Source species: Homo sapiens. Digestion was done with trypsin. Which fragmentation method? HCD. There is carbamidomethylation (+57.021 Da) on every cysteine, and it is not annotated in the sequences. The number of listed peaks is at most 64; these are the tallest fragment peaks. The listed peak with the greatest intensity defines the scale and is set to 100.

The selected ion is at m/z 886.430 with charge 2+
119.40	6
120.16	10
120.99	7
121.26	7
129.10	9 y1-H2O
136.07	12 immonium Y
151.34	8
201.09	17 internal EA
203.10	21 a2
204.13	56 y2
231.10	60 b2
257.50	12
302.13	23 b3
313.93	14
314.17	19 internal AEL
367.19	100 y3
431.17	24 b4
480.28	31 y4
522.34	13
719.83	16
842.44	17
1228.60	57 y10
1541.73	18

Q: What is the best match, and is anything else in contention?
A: TEAELMQQFDVIYGK, probability 99%